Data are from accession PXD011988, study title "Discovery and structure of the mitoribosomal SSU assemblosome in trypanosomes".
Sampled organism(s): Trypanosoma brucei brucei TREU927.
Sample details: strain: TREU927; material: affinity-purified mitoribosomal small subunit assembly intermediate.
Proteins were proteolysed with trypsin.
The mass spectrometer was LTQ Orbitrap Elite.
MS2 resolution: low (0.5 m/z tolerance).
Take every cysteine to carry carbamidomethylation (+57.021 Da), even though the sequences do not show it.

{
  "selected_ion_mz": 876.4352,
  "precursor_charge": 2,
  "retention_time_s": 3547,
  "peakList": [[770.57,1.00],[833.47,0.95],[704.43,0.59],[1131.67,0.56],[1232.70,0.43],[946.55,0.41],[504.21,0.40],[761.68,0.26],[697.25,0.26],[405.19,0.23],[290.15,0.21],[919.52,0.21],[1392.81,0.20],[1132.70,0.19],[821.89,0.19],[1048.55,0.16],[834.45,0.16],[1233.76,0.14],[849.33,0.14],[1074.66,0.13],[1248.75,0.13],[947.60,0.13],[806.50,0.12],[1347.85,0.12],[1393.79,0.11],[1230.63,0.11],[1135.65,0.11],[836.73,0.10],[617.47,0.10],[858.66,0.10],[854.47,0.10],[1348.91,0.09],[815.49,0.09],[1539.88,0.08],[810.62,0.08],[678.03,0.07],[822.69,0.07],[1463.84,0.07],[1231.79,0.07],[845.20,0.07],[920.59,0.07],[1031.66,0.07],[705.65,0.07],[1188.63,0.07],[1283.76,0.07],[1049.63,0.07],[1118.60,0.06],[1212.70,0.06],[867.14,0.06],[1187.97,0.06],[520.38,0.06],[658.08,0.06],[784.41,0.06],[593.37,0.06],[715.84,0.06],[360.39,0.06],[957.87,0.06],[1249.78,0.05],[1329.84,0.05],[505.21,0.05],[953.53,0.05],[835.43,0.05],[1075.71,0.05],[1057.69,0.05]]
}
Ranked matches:
#1 VLFCTGQIESIVDDR - 0.99
Modified residues: only the fixed ones
Chemical formula: C75H122N20O26S
Theoretical neutral mass: 1750.8560 Da
Error: -0.1 ppm
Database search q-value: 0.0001
Protein: 2-oxoglutarate dehydrogenase subunit, putative (Tb11.47.0004, Q387A7)
Protein positions: 879-893
Species: Trypanosoma brucei
Precursor neutral mass: 1750.856 Da
Matched peaks:
- 770.57: y13++
- 833.47: y7+
- 704.43: y6+
- 1131.67: y10+
- 1232.70: y11+
- 946.55: y8+
- 504.21: y4+
- 405.19: y3+
- 290.15: y2+
- 919.52: b8+
- 1392.81: y12+
- 1132.70: y10+ isotope
- 1048.55: b9+
- 834.45: y7+ isotope
- 1233.76: y11+ isotope
- 1074.66: y9+
- 1248.75: b11+
- 947.60: y8+ isotope
- 806.50: b7+
- 1347.85: b12+
- 1393.79: y12+ isotope
- 1230.63: b11-H2O+
- 1135.65: b10+
- 617.47: y5+
- 1348.91: b12+ isotope
- 815.49: y7-H2O+
- 1539.88: y13+
- 920.59: b8+ isotope
- 1031.66: b9-NH3+
- 1049.63: b9+ isotope
- 1118.60: b10-NH3+
- 520.38: b4+
- 593.37: a5+
- 360.39: b3+
- 1249.78: b11+ isotope
- 1329.84: b12-H2O+
- 505.21: y4+ isotope
- 1075.71: y9+ isotope
- 1057.69: y9-NH3+